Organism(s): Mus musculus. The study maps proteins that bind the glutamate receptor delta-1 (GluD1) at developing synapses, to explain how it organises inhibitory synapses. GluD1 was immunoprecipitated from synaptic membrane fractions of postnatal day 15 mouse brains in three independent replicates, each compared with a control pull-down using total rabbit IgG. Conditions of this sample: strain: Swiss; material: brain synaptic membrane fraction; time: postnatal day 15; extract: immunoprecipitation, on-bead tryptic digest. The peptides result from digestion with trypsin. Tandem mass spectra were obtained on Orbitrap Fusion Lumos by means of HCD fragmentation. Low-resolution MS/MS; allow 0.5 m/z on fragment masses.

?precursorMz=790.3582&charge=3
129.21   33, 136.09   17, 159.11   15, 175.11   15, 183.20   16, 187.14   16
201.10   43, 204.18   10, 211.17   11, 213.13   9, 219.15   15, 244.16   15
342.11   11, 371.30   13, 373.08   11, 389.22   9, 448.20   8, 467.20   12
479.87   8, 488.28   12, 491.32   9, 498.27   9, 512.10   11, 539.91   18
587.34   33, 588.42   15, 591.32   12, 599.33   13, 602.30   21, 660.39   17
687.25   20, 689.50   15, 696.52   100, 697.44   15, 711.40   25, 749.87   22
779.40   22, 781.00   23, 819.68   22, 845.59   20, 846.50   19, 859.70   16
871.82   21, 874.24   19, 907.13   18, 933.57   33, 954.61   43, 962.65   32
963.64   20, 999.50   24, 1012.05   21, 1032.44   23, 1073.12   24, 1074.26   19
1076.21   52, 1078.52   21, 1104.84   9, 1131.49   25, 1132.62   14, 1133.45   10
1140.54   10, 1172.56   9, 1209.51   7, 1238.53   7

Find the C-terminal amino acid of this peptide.
Alanine (A)

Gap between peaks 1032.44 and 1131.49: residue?
Observed 99.05, residue mass 99.07, matched to valine (V).

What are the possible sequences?
1. SRESLNMDVVKYESGPDGGEEA, near certain, 99%

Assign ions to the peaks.
immonium Y 136.09, b3²⁺ 187.14, y2-H2O 201.10, y2 219.15, b2 244.16, b3 373.08, b8²⁺ 467.20, b6 687.25, b8 933.57, b17²⁺ 954.61, b9 1032.44, b20²⁺ 1076.21, b10 1131.49, b10 iso1 1132.62, b21²⁺ 1140.54, y12 1238.53

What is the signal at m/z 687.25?
Peak m/z 687.25 -> b6: the first 6 residues (SRESLN), charge 1+.

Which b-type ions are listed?
b2, b3, b6, b8, b9, b10, b17, b20 and b21.

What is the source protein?
Kinesin light chain 1 (Klc1, O88447), residues 520 to 541.